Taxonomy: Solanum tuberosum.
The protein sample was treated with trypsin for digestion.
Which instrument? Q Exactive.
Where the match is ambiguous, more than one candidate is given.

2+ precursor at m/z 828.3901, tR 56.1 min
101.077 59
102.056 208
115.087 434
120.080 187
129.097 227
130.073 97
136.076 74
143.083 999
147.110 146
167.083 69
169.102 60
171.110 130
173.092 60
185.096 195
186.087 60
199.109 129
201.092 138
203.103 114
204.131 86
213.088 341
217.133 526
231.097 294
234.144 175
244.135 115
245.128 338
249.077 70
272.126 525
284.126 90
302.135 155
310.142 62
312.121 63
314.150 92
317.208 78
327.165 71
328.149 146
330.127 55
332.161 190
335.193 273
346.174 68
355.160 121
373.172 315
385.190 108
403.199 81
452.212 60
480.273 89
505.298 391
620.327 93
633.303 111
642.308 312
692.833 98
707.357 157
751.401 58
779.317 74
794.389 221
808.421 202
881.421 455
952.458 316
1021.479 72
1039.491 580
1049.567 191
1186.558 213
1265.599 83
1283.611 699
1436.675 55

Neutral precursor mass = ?
From (m/z − 1.00728) × 2 we get 1654.766 Da.

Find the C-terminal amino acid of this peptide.
Lysine (K).

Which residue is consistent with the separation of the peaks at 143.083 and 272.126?
gap=129.043; residue=glutamate (E); residue mass=129.043

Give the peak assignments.
102.056 is imm(E) | 115.087 is a2+ | 120.080 is imm(F) | 143.083 is b2+ | 199.109 is int(TP) | 203.103 is int(ET-CO) | 213.088 is int(ET-H2O) | 217.133 is int(PF-CO) | 231.097 is int(ET) | 234.144 is y2+ | 245.128 is int(PF) | 272.126 is b3+ | 284.126 is int(AET-H2O) | 302.135 is int(AET) | 310.142 is int(ETP-H2O) | 314.150 is int(PFS-H2O) | 328.149 is int(ETP) | 332.161 is int(PFS) | 335.193 is y3+ | 346.174 is int(TPF) | 355.160 is b4-H2O+ | 373.172 is b4+ | 403.199 is int(PFSA) | 452.212 is b5-H2O+ | 505.298 is y5+ | 620.327 is y6+ | 633.303 is y13-H2O++ | 642.308 is y13++ | 692.833 is y14++ | 707.357 is y7+ | 794.389 is y8+ | 881.421 is y9+ | 952.458 is y10+ | 1021.479 is y11-H2O+ | 1039.491 is y11+ | 1186.558 is y12+ | 1265.599 is y13-H2O+ | 1283.611 is y13+

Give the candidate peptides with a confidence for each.
AAETPFSASSSDGLTSK
Match confidence: 0.99
Alternative assignments: none

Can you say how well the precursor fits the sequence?
The theoretical value, m/z 828.3916, yields a relative error of -1.8 ppm.

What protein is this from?
Alpha-glucan water dikinase, chloroplastic (R1, Q9AWA5), residues 487 to 503 (shared; other genes: 2).

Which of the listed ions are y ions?
y2, y3, y5, y6, y7, y8, y9, y10, y11, y12, y13 and y14.

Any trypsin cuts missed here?
The peptide contains none.